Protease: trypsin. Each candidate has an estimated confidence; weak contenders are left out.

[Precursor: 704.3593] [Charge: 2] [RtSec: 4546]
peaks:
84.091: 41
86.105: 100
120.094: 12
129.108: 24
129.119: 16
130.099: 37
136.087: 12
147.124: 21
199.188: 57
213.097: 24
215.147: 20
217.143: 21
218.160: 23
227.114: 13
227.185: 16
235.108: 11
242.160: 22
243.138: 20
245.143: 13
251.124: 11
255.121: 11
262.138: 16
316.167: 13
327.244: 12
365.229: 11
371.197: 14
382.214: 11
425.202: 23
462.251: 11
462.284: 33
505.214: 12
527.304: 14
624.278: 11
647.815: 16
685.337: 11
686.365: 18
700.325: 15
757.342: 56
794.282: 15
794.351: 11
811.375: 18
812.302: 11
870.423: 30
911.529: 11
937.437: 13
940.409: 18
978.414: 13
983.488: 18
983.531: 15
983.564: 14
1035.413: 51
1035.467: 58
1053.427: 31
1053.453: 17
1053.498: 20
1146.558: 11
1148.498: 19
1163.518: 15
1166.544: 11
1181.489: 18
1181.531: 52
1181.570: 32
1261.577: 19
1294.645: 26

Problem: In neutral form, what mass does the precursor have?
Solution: Neutral mass = 2 × (m/z − 1.00728) = 1406.704 Da.

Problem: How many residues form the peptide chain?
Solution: Number of residues: 12.

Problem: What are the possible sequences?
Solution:
- IIGALERDDYDK - very strong

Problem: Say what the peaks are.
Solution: y8-H2O at 1035.467 | y10 at 1181.531 | y11 at 1294.645 | y3 at 425.202 | y8 at 1053.498 | y7 at 940.409 | y2 at 262.138 | y11(2+) at 647.815 | b9 at 983.531 | y10-H2O at 1163.518 | b10 at 1146.558

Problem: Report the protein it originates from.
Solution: Chaperone protein ClpB (C2R72_00315, A0A2T6VYL0, Helicobacter pylori), residues 45 to 56 (shared; other genes: 17).